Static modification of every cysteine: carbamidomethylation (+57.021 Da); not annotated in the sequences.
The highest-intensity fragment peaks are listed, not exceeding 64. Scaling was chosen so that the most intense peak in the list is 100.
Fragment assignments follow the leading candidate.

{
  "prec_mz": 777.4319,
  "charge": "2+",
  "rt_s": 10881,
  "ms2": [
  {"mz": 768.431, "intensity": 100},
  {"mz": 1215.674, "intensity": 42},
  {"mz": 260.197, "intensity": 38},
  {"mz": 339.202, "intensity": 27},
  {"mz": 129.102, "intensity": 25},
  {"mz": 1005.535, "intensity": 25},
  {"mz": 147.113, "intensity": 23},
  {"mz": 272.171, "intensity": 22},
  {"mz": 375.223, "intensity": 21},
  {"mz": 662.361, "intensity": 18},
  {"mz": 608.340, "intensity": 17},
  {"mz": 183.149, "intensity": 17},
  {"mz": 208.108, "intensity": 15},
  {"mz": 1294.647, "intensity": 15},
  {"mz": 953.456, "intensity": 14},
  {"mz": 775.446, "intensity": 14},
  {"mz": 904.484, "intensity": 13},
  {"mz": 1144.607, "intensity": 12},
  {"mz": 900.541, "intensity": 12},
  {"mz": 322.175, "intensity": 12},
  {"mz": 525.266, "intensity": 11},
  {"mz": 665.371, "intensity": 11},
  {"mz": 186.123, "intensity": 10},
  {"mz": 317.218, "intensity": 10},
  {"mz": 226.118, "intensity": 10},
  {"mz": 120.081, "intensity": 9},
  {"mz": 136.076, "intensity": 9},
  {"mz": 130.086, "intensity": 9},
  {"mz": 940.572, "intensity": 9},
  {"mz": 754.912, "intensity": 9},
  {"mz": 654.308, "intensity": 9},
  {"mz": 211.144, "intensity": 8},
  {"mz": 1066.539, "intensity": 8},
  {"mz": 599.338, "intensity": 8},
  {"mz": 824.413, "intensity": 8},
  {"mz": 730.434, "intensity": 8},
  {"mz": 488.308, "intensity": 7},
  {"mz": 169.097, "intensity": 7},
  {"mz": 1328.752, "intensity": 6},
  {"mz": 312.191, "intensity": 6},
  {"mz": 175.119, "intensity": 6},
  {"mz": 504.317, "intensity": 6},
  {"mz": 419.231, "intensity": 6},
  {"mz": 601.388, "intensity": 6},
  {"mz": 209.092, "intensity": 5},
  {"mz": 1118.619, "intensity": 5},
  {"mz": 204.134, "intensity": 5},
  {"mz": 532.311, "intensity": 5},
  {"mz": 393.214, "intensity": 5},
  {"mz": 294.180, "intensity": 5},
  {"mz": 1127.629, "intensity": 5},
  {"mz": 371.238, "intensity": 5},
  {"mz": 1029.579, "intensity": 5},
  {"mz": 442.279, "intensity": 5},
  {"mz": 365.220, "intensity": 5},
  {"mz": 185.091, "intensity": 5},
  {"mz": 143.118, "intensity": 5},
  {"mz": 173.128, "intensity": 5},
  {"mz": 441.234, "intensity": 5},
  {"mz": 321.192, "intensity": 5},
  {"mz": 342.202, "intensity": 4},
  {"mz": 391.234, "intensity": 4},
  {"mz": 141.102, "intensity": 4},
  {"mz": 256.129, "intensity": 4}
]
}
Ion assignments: y1 +R (175.12), y2 +P (272.17), y3 +V (371.24), y4 +A (442.28), y6 +GY (662.36), y7 +L (775.45), y8 +E (904.48), y9 +T (1005.54), y10 +L (1118.62), y11 +P (1215.67), y11^2 (608.34), y12 +I (1328.75), b2 +QP (226.12), b3 +I (339.20), y11-H2O^2 (599.34), b2-H2O (208.11), b2-NH3 (209.09), b3-H2O (321.19), b3-NH3 (322.18), b4-NH3 (419.23), b5-NH3 (532.31), prec-H2O^2 (768.43), internal-PI-CO (183.15), internal-PI (211.14), internal-PLT-H2O (294.18), internal-PLT (312.19), internal-PLTE (441.23), Y immonium (136.08)
Candidate: QPIPLTELGYAVPR, very likely, 90%
Chemical formula: C72H116N18O20; Monoisotopic mass: 1552.8613 Da; Share of listed intensity explained: 54%; Bond coverage: 11 of 13

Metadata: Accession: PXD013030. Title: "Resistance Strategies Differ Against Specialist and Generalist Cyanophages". Protease used: trypsin. Fragmentation: HCD; instrument: Q Exactive.